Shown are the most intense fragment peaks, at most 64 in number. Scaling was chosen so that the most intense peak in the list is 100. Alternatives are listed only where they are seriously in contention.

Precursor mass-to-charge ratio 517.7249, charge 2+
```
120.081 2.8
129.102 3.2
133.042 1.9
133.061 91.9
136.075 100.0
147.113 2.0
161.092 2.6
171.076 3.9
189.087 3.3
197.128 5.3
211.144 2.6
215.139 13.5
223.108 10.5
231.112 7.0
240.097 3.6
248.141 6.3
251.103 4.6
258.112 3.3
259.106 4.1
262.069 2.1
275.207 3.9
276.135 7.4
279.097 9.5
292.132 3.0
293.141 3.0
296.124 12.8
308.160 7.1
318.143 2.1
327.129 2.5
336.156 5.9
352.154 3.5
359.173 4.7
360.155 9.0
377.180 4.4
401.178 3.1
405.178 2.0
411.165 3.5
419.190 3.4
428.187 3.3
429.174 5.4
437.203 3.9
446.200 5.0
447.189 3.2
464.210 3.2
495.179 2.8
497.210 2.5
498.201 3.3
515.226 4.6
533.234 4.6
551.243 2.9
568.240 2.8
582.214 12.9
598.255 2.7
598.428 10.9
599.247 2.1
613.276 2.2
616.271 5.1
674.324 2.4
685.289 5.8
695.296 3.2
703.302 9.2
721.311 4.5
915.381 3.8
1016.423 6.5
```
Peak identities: y1 133.061, y2 296.124, b2 276.135, b3 377.180, b4 464.210, b5 551.243, y2-NH3 279.097, b2-NH3 259.106, b3-H2O 359.173, b3-NH3 360.155, b4-H2O 446.200, b4-NH3 447.189, b5-H2O 533.234, b7-H2O 721.311, a2 248.141, TS-CO internal 161.092, TS-H2O internal 171.076, TS internal 189.087, SY-CO internal 223.108, SY internal 251.103, FTS-H2O internal 318.143, FTS internal 336.156, immonium F 120.081, immonium Y 136.075
Possible peptides: {"QFTSSTSYN": "confident"}
Mods: none
Elemental formula: C44H63N11O18
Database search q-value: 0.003
Protein: Fibrinogen alpha chain (FGA, P02671)
Termini: one end was not made by the enzyme

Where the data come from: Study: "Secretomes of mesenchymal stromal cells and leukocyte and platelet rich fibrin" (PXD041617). The specimen is from Homo sapiens. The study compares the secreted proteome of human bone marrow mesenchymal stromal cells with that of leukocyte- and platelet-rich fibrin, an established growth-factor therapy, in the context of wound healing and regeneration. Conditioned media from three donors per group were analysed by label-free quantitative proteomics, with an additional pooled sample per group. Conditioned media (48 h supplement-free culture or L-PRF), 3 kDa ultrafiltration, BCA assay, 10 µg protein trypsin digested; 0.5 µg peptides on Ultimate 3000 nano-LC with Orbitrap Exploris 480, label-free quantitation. Sample details: material: L-PRF conditioned medium; extract: conditioned medium, 3 kDa ultrafiltration. The digestion used trypsin. Fragmented by HCD.